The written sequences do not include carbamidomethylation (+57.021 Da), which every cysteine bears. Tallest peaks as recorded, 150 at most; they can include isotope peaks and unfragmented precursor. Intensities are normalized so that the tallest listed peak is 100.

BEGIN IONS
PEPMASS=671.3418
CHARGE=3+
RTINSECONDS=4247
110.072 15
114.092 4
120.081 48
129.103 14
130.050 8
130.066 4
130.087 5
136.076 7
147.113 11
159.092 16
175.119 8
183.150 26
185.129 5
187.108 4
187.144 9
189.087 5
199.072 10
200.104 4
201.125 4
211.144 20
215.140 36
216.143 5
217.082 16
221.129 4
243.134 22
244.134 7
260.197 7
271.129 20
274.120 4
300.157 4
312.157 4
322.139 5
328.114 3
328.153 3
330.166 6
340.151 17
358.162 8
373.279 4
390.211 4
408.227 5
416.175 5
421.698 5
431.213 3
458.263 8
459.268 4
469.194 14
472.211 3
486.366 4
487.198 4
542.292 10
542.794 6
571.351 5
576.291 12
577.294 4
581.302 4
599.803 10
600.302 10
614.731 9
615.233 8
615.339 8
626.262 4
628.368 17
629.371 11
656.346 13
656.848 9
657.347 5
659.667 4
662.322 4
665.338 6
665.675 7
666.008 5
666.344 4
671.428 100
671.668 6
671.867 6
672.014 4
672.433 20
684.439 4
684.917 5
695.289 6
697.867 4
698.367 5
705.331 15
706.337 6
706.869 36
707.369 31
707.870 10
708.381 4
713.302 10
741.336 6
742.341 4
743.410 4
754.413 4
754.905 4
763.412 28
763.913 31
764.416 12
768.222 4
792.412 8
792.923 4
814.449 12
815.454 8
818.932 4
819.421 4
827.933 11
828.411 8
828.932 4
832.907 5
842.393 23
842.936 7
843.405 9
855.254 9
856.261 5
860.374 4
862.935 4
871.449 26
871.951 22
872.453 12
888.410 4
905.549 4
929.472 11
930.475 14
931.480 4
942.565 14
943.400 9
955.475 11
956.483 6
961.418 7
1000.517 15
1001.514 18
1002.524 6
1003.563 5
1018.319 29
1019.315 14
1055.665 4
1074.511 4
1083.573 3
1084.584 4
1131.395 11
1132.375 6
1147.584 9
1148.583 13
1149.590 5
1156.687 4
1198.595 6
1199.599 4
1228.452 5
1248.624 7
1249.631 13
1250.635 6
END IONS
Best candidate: [Formyl]-LESELTIDKLHEWTNR - 0.85; another sequence or form - 0.15
Mods: formylation on the N-terminus | Elemental formula: C88H138N24O30 | Mass error: +1.2 ppm | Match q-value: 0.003 | Taxon: Danio rerio | Precursor neutral mass: 2011.004 Da | Order not fixed by the main ion series: L1-E2, T14-N15
Assignments: {"706.869": "y11^2+", "763.913": "y12^2+ 13C", "707.369": "y11^2+ 13C", "763.412": "y12^2+", "871.449": "y14^2+", "842.393": "y6", "871.951": "y14^2+ 13C", "243.134": "a2", "271.129": "b2", "340.151": "b3-18", "159.092": "Imm-W", "705.331": "y5", "110.072": "Imm-H", "469.194": "b4-18", "656.346": "y10^2+", "576.291": "y4", "872.453": "y14^2+ 13C2", "764.416": "y12^2+ 13C2", "827.933": "y13^2+", "955.475": "y7", "599.803": "y9^2+", "600.302": "y9^2+ 13C", "542.292": "y8^2+", "707.870": "y11^2+ 13C2", "656.848": "y10^2+ 13C", "458.263": "int TIDK", "175.119": "y1", "358.162": "b3", "665.675": "prec-18^3+ 13C", "542.794": "y8^2+ 13C", "665.338": "prec-18^3+", "956.483": "y7 13C", "1198.595": "y9", "706.337": "y5 13C", "330.166": "a3", "421.698": "y6^2+", "698.367": "y11-18^2+ 13C", "657.347": "y10^2+ 13C2", "666.008": "prec-18^3+ 13C2", "1084.584": "y8 13C", "754.905": "y12-17^2+", "754.413": "y12-18^2+", "818.932": "y13-18^2+", "819.421": "y13-17^2+", "459.268": "int TIDK 13C", "114.092": "a1", "862.935": "y14-17^2+", "390.211": "y3", "1199.599": "y9 13C", "577.294": "y4 13C", "581.302": "y14^3+", "666.344": "prec-18^3+ 13C3", "697.867": "y11-18^2+", "431.213": "int SELT", "1083.573": "y8"}

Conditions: Taxonomy: Danio rerio. Experimental condition: material: gastrointestinal tract. The peptides come from proteins digested with trypsin. Measured on Q Exactive HF (HCD).